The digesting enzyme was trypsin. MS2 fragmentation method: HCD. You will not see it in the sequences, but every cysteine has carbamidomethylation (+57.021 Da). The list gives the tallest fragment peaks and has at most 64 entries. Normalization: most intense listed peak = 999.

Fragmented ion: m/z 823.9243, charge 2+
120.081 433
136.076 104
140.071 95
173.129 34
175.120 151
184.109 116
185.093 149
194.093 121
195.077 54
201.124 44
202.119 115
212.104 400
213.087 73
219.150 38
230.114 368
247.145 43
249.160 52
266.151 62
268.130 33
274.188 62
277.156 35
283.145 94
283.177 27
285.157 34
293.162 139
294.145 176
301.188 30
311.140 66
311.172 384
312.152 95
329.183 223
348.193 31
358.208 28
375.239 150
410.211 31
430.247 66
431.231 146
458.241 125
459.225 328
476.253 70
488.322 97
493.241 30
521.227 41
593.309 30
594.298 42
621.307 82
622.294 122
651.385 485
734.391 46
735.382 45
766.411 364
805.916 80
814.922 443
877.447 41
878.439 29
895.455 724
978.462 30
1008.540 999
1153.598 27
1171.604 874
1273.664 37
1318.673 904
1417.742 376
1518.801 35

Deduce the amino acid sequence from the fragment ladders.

With a charge of 2+, the precursor at m/z 823.9243 amounts to 1645.834 Da as a neutral molecule.

y series read C-terminus first; origin at water plus a proton (19.018):
y1 175.120: +156.102 = R
y2 274.188: +99.068 = V
y3 375.239: +101.051 = T
y4 488.322: +113.083 = L/I
y5 651.385: +163.063 = Y
y6 766.411: +115.026 = D
y7 895.455: +129.044 = E
y8 1008.540: +113.085 = L/I
y9 1171.604: +163.064 = Y
y10 1318.673: +147.069 = F
y11 1417.742: +99.069 = V
y12 1518.801: +101.059 = T
Remaining mass between the last y ion and MH+: 128.04 = Q

b series, reading in from the N-terminus, initial value a proton (1.007):
b2 230.114: +229.107 = tentatively Q + T, order unknown
b3 329.183: +99.069 = V
b4 476.253: +147.070 = F

matched_peptide = QTVFYLEDYLTVR; calculated_mass = 1645.835 Da. These steps cannot tell L from I.

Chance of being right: 99%
Peak assignments:
- y_1+, 175.120
- y_2+, 274.188
- y_3+, 375.239
- y_4+, 488.322
- y_5+, 651.385
- y_6+, 766.411
- y_7+, 895.455
- y_8+, 1008.540
- y_9+, 1171.604
- y_10+, 1318.673
- y_11+, 1417.742
- y_12+, 1518.801
- b_2+, 230.114
- b_3+, 329.183
- b_4+, 476.253
- y_3-NH3+, 358.208
- y_7-H2O+, 877.447
- y_9-H2O+, 1153.598
- b_2-H2O+, 212.104
- b_2-NH3+, 213.087
- b_3-H2O+, 311.172
- b_4-H2O+, 458.241
- b_4-NH3+, 459.225
- b_5-H2O+, 621.307
- b_5-NH3+, 622.294
- b_6-H2O+, 734.391
- b_8-H2O+, 978.462
- a_2+, 202.119
- a_3+, 301.188
- p-H2O++, 814.922
- internal-TV-CO, 173.129
- internal-TV, 201.124
- internal-VF-CO, 219.150
- internal-VF, 247.145
- internal-YL-CO, 249.160
- internal-YL, 277.156
- internal-FY-CO, 283.145
- internal-FY, 311.140
- internal-TVF, 348.193
- internal-VFY, 410.211
- internal-YLED, 521.227
- imm. F, 120.081
- imm. Y, 136.076